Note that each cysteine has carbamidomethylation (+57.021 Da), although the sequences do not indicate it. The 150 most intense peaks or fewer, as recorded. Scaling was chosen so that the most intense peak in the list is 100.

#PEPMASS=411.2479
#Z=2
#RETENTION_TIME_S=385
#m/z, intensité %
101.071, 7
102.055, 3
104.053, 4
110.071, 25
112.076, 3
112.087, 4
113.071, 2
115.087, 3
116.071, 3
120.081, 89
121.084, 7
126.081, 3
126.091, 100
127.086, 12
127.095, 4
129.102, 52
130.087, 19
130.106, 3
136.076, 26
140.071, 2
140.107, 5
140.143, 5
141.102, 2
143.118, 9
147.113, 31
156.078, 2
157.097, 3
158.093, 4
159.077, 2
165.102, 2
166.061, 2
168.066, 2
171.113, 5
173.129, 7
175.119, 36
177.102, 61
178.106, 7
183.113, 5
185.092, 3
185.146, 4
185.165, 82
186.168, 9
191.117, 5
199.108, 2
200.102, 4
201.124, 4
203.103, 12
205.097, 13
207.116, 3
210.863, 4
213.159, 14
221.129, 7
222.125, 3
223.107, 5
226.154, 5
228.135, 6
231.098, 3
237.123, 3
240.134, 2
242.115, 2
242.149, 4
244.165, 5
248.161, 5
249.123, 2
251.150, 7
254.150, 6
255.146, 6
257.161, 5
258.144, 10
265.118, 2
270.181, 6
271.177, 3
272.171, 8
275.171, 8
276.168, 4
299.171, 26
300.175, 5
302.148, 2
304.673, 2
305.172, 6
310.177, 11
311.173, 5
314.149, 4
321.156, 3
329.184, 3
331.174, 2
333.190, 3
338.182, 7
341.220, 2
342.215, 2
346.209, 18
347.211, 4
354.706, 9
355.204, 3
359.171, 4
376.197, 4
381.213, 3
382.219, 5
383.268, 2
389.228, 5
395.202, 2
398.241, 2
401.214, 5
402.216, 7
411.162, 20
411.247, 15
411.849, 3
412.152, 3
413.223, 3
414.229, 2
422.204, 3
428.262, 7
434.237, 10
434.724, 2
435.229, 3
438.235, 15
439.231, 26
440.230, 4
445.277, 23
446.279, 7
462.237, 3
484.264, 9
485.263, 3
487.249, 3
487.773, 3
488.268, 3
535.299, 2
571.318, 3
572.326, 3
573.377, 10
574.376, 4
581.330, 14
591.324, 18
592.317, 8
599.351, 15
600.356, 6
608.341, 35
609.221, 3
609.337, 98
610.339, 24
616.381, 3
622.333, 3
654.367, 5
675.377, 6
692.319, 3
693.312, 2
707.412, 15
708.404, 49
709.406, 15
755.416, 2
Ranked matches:
  LVK(carb)GAYK	0.90
Mods: carbamylation on K3 | Calculated mass: 820.4807 Da | Share of listed intensity explained: 32% | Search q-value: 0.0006 | Order taken from the database: none
Fragment matches: {"129.102": "y1-H2O", "130.087": "y1-NH3", "130.106": "y1-H2O M+1", "136.076": "imm Y", "147.113": "y1", "185.165": "a2", "186.168": "a2 M+1", "213.159": "b2", "305.172": "y5 2+", "310.177": "y2", "354.706": "y6 2+", "355.204": "y6 2+ M+1", "381.213": "y3", "411.247": "precursor 2+", "438.235": "y4", "609.337": "y5", "610.339": "y5 M+1", "675.377": "b6", "708.404": "y6", "709.406": "y6 M+1"}

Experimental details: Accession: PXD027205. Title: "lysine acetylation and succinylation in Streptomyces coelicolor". Source species: Streptomyces coelicolor. Mycelium from TSB with 50 mM glucose was lysed in urea buffer with deacetylase inhibitors, TCA-precipitated and trypsin-digested. Acetyl- or succinyl-lysine peptides were enriched with antibody beads and run by nanoLC-MS/MS, data-dependent top 20, on a Q Exactive Orbitrap. Sample conditions: strain: M145; material: mycelium cells; medium: TSB with 50 mM glucose; time: log phase, 2 days. Proteins were subjected to digestion with trypsin. Instrument used: Q Exactive HF-X. Fragmentation used: HCD.